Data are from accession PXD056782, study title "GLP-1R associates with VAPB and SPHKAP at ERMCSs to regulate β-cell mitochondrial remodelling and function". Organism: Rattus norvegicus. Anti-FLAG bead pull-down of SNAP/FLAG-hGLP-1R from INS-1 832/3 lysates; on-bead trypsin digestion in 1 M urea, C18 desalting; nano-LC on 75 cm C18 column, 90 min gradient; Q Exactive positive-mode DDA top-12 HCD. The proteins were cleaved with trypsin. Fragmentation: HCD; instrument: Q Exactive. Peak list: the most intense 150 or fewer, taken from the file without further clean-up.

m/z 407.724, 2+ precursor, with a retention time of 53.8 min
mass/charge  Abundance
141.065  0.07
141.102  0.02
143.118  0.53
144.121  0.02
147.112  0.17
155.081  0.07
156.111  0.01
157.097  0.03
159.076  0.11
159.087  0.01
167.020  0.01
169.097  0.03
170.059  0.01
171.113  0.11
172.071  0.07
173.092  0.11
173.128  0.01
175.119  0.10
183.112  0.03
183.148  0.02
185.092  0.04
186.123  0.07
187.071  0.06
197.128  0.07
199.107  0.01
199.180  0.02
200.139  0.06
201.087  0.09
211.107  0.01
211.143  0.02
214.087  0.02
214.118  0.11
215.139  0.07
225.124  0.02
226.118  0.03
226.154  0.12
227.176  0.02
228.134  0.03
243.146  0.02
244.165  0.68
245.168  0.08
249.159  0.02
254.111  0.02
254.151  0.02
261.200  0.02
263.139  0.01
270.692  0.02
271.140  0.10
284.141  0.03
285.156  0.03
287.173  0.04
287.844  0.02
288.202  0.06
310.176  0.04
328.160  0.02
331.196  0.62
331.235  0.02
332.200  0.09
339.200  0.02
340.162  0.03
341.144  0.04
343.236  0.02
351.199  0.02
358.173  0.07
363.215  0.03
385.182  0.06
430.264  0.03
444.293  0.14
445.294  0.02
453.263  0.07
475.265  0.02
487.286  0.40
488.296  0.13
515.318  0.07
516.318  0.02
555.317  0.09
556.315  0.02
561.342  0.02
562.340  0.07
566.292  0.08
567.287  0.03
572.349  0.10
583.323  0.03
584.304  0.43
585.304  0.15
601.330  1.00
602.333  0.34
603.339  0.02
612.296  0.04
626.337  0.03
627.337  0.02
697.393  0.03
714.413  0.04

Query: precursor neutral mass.
Mass (neutral) 813.433 Da, computed as (m/z − 1.00728) × 2.

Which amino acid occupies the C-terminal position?
Residue: lysine (K).

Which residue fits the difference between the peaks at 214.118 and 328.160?
The difference is 114.042, which corresponds to asparagine (N), residue mass 114.043.

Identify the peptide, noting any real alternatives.
NVNGSPVK (highly likely, 90%) / NVNGSVPK (less likely, 5%)
The order of two neighbouring residues is in doubt.

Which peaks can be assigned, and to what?
y6 at 601.330 | y6-NH3 at 584.304 | y5 at 487.286 | y6 M+1 at 602.333 | y1 at 147.112 | y6-NH3 M+1 at 585.304 | b2 at 214.118 | internal VNG at 271.140 | a2 at 186.123 | internal VNGS at 358.173 | b4 at 385.182 | y6-H2O at 583.323 | y4 at 430.264 | y6 M+2 at 603.339 | y3 at 343.236 | b3 at 328.160

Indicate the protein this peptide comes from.
DNA-dependent metalloprotease SPRTN (Sprtn, D3ZVU1), residues 346 to 353.

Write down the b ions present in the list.
b2, b3 and b4.

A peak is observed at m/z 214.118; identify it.
m/z 214.118 represents b2, namely the first 2 residues (NV), charge 1+.